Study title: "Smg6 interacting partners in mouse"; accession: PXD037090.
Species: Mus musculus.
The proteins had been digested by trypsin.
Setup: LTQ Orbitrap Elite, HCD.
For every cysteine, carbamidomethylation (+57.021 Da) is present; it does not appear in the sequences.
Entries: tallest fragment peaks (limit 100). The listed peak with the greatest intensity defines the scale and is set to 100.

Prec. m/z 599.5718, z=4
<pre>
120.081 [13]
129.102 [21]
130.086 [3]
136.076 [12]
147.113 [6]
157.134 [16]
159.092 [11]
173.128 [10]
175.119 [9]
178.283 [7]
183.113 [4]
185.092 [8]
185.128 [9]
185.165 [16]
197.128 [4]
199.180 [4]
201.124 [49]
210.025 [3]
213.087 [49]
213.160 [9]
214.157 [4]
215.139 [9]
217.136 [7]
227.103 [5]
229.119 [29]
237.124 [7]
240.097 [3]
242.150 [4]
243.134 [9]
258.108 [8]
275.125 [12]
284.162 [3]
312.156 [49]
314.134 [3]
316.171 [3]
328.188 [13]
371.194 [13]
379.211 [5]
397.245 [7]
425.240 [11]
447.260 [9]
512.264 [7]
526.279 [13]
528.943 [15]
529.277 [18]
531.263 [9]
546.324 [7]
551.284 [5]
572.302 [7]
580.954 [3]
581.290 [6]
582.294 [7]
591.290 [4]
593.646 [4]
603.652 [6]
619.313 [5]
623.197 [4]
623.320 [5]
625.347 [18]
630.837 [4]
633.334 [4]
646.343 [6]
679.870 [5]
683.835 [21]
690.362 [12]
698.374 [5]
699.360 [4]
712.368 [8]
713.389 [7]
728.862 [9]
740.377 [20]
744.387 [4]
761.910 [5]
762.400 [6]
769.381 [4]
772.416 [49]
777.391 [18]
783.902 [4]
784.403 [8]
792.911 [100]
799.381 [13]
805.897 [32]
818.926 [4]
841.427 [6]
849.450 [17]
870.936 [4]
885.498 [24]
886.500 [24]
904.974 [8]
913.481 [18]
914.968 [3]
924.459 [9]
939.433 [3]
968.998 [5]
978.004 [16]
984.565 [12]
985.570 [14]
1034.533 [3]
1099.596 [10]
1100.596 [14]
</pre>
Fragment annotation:
  792.911 y12²⁺
  201.124 a2
  229.119 b2
  129.102 y1-H2O
  529.277 y4-NH3
  913.481 y14²⁺
  849.450 y13²⁺
  978.004 y15²⁺
  528.943 y12³⁺
  328.188 b3
  371.194 internal LEQ
  159.092 imm(W)
  904.974 y14-NH3²⁺
  784.403 y12-NH3²⁺
  147.113 y1
  968.998 y15-H2O²⁺
  623.320 y9²⁺
  698.374 b6
  679.870 y10²⁺
  744.387 y11²⁺
  783.902 y12-H2O²⁺
  130.086 y1-NH3
Suggested sequence: DLVLEQIPEIWDRLERENK
P(correct): 0.99
Runners-up: none close
Mods: none
Elemental formula: C106H171N29O34
Calculated monoisotopic mass: 2394.2543 Da
Mass error: +1.6 ppm
Matched intensity: 32%
Bond coverage: 10 of 18
Organism: Mus musculus
Observed mass: 2394.258 Da